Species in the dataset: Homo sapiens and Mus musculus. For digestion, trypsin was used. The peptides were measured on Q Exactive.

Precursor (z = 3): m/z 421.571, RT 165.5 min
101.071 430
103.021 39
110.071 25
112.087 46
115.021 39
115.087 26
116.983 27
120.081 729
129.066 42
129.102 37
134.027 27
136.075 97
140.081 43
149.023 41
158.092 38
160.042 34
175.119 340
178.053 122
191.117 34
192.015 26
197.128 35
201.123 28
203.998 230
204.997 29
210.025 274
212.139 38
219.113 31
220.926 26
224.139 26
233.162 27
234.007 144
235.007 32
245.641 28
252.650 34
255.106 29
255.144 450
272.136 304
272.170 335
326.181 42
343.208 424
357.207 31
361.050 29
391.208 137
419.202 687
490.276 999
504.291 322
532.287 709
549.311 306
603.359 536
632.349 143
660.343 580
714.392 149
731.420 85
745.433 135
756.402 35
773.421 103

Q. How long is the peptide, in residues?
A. 10 residues long.

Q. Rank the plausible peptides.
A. RDFLQLFAPR 99%

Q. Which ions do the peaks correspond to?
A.
  490.28 y4
  120.08 imm. F
  532.29 b4
  419.20 b3
  660.34 b5
  603.36 y5
  255.14 y2-NH3
  101.07 imm. Q
  343.21 y3
  175.12 y1
  272.17 y2
  504.29 a4
  272.14 b2
  714.39 y6-NH3
  632.35 a5
  391.21 a3
  745.43 a6
  773.42 b6
  731.42 y6
  112.09 imm. R-NH3
  326.18 y3-NH3
  158.09 y1-NH3
  756.40 b6-NH3
  191.12 int. FA-CO
  219.11 int. FA
  255.11 b2-NH3
  245.64 y4++